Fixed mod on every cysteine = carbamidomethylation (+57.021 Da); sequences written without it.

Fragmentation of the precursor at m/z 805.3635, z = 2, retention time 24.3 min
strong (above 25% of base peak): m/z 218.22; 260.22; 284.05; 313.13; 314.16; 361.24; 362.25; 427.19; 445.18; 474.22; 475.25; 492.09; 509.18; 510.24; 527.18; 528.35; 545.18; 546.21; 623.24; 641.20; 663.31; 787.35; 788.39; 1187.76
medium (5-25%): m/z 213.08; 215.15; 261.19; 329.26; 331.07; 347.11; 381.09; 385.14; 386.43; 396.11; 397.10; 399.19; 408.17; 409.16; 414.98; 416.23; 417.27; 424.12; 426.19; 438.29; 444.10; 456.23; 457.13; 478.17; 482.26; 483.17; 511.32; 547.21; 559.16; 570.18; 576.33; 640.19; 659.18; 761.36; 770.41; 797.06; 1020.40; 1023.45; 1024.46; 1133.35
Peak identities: 218.22 y2, 329.26 y3-H2O, 347.11 y3, 396.11 a4, 424.12 b4, 478.17 y4, 510.24 b9++, 559.16 a5, 570.18 b5-NH3, 761.36 b7, 1023.45 y9
Putative peptide: GQTHYSSEEIMEAK
Match confidence: strong, 90%
Lower-ranked matches: none
Molecular formula: C67H104N18O26S | Calculated monoisotopic mass: 1608.7090 Da | Precursor mass error: +2.1 ppm | Bond coverage: 7 of 13 | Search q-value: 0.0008 | Observed mass: 1608.712 Da | Order taken from the database: G1-H4, A13-K14

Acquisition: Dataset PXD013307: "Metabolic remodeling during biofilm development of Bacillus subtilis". The sample comes from Bacillus subtilis subsp. subtilis NCIB 3610 = ATCC 6051 = DSM 10. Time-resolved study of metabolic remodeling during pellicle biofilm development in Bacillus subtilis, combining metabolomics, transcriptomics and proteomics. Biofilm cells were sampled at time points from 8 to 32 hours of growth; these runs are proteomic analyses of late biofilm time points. Conditions of this sample: strain: NCIB 3610; material: pellicle biofilm cells; time: 32 h. Proteolysis: trypsin. Fragment ions were generated by HCD. Fragment m/z values are accurate only to about 0.5.